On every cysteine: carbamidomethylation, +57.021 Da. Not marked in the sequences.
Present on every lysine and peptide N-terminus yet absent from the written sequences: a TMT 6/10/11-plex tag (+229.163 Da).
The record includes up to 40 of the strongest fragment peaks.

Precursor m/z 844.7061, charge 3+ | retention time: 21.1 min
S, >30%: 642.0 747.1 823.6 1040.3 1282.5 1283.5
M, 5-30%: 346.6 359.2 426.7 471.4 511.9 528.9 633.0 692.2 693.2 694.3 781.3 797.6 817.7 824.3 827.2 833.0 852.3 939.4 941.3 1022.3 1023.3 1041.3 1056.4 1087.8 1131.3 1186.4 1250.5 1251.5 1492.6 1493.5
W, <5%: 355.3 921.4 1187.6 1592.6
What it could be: {"DM[Oxidation]AECSTPLPEDCSPTHSPR": 0.99}
Modifications: oxidation on M2 | Share of listed intensity explained: 73% | Bond coverage: 11 of 19 | Source protein: A-kinase anchor protein 13 (AKAP13, Q12802) | Precursor neutral mass: 2531.096 Da | Residues the ladder does not order: D1-E4, P8-L9, P10-E11, P15-H17, P19-R20
Peaks accounted for: 346.6 b4++ | 359.2 y3 | 426.7 b5++ | 471.4 y8++ | 528.9 y9++ | 633.0 y11-H2O++ | 642.0 y11++ | 692.2 b4 | 693.2 b4 isotope | 694.3 y6 | 747.1 y13++ | 781.3 y7 | 797.6 y14++ | 824.3 a5 | 852.3 b5 | 939.4 b6 | 941.3 y8 | 1022.3 b7-H2O | 1023.3 b7-H2O isotope | 1040.3 b7 | 1041.3 b7 isotope | 1056.4 y9 | 1087.8 b17++ | 1131.3 b18++ | 1250.5 b9 | 1251.5 b9 isotope | 1282.5 y11 | 1492.6 y13

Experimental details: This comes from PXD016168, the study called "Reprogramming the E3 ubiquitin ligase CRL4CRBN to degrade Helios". Organism: Homo sapiens. The sample: run type: fraction series; strain: Jurkat; material: cells; health: T-cell acute lymphoblastic leukemia cell line; time: 4 hours; tmt channels: vehicle (DMSO) x3, ALV1 1 µM, ALV2 1 µM; fraction: 2. Cleaved with trypsin. Spectra were recorded on Orbitrap Fusion Lumos using CID fragmentation. The fragment scans are low resolution (about ±0.5 m/z).